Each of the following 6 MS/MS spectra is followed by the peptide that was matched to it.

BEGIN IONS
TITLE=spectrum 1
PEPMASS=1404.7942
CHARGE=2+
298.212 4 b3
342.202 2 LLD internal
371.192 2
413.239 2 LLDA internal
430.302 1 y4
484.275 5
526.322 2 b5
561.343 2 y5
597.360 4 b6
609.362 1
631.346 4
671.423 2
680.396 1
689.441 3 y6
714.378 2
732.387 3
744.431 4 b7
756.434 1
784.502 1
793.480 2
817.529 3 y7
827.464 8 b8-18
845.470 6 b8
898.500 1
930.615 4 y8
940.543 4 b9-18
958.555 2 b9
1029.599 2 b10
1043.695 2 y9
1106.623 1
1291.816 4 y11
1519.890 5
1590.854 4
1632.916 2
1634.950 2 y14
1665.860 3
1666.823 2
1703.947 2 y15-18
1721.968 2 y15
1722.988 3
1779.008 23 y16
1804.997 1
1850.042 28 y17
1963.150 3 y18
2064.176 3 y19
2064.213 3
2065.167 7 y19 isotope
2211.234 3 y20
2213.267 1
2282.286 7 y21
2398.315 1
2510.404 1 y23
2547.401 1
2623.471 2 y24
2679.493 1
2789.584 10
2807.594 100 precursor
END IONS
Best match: AILLDAFTIAGSDEVTFILKKMAVLK with an M+1 precursor
Reliability: very likely, 90%
Alternative assignments: nothing close
Calculated mass: 2806.5918 Da

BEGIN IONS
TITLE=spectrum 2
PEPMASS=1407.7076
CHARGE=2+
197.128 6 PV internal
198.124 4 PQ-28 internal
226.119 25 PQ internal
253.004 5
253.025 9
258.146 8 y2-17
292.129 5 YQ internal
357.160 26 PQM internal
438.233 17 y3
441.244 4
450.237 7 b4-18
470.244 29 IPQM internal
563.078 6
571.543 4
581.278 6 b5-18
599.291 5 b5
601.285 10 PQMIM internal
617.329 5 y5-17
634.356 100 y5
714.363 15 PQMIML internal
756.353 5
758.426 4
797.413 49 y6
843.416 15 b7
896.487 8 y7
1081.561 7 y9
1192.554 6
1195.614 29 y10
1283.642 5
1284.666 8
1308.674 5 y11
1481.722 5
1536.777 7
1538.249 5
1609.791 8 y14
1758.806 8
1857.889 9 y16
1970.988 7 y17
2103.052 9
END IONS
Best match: EIPQMIMLTFDDAINGQVYPVYQK with an M+1 precursor
Reliability: very likely, 90%
Alternative assignments: nothing close
Calculated mass: 2812.3816 Da

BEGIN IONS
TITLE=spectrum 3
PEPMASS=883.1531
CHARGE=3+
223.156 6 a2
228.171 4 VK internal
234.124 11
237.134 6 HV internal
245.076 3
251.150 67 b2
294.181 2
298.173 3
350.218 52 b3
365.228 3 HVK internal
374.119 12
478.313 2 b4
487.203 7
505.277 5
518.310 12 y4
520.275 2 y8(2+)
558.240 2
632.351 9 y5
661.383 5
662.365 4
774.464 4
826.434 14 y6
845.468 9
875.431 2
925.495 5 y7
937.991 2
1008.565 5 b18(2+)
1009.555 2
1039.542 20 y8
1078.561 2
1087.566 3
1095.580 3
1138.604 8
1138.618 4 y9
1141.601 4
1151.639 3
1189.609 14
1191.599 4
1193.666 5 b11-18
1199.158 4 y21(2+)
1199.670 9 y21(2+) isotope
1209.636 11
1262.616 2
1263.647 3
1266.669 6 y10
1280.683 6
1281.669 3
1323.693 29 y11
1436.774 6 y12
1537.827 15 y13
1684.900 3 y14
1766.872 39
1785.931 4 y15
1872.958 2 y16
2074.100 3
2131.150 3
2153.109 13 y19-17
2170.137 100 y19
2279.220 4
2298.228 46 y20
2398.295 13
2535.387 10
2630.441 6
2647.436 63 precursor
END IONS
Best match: LHVKPSISTFTLGQVNVH[Carbamidomethyl]NPFVR
Reliability: very likely, 90%
Alternative assignments: nothing close
Calculated mass: 2646.4394 Da

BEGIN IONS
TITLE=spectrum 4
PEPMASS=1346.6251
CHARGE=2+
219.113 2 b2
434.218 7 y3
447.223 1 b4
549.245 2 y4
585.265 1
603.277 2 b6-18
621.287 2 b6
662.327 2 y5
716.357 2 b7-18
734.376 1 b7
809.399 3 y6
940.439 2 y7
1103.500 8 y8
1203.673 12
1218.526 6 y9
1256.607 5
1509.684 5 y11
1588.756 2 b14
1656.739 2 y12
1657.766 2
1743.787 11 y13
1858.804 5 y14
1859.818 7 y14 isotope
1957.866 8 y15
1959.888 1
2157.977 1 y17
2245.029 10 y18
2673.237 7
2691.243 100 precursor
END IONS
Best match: AFLDSSIVDSFYKDYMFLDC[Carbamidomethyl]VR with an M+1 precursor
Reliability: near certain, 99%
Alternative assignments: nothing close
Calculated mass: 2690.2397 Da

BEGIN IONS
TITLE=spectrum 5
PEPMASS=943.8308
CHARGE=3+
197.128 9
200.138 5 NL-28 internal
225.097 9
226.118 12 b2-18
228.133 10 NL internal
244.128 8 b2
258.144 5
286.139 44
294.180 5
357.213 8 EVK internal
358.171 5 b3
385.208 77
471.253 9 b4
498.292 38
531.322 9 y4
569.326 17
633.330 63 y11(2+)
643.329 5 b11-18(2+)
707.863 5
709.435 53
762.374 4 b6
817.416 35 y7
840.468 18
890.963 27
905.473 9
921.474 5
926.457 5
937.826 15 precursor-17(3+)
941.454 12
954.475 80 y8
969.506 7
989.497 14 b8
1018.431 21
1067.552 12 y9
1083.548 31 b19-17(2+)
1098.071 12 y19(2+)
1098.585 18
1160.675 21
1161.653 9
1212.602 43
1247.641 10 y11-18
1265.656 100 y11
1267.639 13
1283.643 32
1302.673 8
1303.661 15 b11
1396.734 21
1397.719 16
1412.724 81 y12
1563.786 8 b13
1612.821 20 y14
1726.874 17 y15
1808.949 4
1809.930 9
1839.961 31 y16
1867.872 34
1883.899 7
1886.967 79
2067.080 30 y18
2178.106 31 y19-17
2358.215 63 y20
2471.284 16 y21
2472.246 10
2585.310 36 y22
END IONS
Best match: DKNLYQNIINSIFPTIHGNDEVKR with an M+1 precursor
Reliability: near certain, 99%
Alternative assignments: nothing close
Calculated mass: 2827.4617 Da

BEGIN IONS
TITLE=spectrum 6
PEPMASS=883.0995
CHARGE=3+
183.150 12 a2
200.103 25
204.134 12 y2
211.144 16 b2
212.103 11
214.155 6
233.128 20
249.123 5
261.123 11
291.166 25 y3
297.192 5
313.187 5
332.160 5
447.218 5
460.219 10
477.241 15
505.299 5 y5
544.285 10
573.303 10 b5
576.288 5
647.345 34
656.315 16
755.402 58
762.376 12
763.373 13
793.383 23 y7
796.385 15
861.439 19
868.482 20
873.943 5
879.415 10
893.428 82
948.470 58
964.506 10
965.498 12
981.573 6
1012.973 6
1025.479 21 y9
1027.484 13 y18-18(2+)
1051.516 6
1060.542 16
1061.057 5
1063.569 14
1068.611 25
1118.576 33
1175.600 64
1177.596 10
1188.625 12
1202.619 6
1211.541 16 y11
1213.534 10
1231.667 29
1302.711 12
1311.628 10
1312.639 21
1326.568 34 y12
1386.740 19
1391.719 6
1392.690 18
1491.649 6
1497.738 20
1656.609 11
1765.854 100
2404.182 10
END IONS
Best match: LPYAQKPLMLYDGEMTC[Carbamidomethyl]QTLSGK with an M+3 precursor
Reliability: very likely, 90%
Alternative assignments: nothing close
Calculated mass: 2643.2747 Da

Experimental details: Organism: Nematostella vectensis. Proteolytic enzyme: trypsin. Data acquired on Q Exactive. These are deconvoluted peaks, so an ion of higher charge, the precursor included, can appear at its 1+ m/z.